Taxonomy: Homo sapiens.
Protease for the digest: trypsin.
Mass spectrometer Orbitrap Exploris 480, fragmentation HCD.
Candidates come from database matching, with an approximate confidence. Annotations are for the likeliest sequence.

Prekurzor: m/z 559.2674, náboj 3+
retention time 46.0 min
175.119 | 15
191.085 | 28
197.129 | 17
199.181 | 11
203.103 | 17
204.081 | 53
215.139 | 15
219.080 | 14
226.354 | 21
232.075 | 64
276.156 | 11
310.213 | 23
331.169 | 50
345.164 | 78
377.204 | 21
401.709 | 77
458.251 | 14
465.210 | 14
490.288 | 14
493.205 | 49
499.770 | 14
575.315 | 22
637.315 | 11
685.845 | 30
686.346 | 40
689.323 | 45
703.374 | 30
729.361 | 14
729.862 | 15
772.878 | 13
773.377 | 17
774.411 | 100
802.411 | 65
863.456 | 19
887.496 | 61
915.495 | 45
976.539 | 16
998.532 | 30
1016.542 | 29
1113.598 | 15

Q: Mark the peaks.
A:
ion	m/z
y2	276.16
y3	377.20
y4	490.29
y7	863.46
y8	976.54
y9	1113.60
y10^2	637.32
y11^2	685.85
y12^2	729.36
y13^2	772.88
b2	219.08
a2	191.09
y11^2+i	686.35
y12^2+i	729.86
y13^2+i	773.38

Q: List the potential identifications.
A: {"MSSPC[+57.0215]HIEMILTEK": "very high"}

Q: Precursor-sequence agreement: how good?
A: The calculated m/z equals 559.2666; accordingly, the error equals +1.5 ppm.